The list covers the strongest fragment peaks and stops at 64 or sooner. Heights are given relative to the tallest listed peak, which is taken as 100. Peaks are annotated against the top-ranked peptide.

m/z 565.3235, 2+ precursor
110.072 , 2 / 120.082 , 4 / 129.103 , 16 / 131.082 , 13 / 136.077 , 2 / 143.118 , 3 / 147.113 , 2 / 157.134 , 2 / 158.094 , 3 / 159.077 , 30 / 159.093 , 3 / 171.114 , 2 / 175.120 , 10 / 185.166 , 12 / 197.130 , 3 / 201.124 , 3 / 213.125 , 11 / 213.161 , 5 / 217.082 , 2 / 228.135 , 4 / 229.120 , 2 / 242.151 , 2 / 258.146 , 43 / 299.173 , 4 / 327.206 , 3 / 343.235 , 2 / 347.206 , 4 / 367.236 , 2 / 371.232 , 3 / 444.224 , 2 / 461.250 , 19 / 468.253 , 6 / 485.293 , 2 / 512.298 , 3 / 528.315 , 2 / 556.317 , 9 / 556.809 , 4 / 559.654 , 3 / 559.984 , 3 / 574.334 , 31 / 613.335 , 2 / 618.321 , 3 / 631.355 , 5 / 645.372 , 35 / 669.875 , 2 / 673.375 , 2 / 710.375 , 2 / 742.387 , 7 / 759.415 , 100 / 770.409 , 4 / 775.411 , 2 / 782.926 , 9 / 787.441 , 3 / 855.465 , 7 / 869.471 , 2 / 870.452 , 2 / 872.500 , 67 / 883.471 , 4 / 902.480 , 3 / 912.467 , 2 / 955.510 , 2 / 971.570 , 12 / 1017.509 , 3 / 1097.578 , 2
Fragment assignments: y1 +R at 175.120, y3 +TA at 347.206, y4 +N at 461.250, y5 +L at 574.334, y6 +A at 645.372, y7 +N at 759.415, y8 +L at 872.500, y9 +V at 971.570, b2 +SA at 159.077, b3 +V at 258.146, b4 +L at 371.232, b6 +NA at 556.317, y1-17 at 158.094, y4-17 at 444.224, y7-17 at 742.387, b5-17 at 468.253, a2 at 131.082, a4 at 343.235, a6 at 528.315, prec-17(2+) at 556.809, int AV-28 at 143.118, int AV at 171.114, int VL-28 at 185.166, int VL at 213.161, int LN at 228.135, int LNA at 299.173, int VLN at 327.206
Proposed peptides:
- SAVLNALNTAR, 0.99
PTMs: none | Molecular formula: C47H84N16O16 | Protein match: tRNA N6-adenosine threonylcarbamoyltransferase (tsaD, A0A8S0W2J0) | Position in protein: 228-238 | Organism: Acididesulfobacillus acetoxydans

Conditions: Sampled organism(s): Acididesulfobacillus acetoxydans. Protein digestion was performed with trypsin. Run on Orbitrap Exploris 480, fragmented with HCD.